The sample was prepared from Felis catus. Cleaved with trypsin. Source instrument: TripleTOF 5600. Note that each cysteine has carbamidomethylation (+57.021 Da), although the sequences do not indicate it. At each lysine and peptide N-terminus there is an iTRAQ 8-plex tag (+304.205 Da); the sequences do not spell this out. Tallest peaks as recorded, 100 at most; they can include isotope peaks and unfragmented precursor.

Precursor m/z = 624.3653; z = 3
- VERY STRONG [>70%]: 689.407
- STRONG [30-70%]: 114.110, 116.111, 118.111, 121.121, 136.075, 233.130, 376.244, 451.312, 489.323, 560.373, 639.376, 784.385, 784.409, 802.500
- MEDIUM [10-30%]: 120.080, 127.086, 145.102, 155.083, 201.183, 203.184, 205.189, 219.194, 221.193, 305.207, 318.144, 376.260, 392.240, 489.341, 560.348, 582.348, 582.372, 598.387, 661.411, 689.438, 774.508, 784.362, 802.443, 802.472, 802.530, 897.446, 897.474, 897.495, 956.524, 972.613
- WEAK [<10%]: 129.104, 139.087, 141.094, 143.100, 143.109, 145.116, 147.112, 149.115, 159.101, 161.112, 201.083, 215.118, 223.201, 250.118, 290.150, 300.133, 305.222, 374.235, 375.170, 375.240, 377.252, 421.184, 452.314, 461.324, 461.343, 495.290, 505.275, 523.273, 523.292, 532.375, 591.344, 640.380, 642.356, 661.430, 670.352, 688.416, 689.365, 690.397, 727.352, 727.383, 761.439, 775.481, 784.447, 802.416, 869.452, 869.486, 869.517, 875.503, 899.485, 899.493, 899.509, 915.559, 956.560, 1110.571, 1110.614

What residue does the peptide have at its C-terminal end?
It is lysine (K).

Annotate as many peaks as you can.
y1 (451.312), y2 (582.348), y3 (639.376), y4 (802.443), y5 (899.493), y6 (956.524), b1 (376.244), b2 (489.341), b3 (560.373), b4 (689.407), b5 (802.500), b7 (972.613), a2 (461.343), a3 (532.375), GPY internal (318.144), Y immonium (136.075), reporter (114.110), reporter (116.111), reporter (118.111), reporter (121.121), y1 13C (452.314), y3 13C (640.380)

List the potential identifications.
ALAELLGPYGMK (near certain, 99%)

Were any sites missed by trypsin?
Zero missed sites.

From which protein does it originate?
NCK associated protein 1 like (NCKAP1L, A0ABI7ZZP7), residues 839 to 850.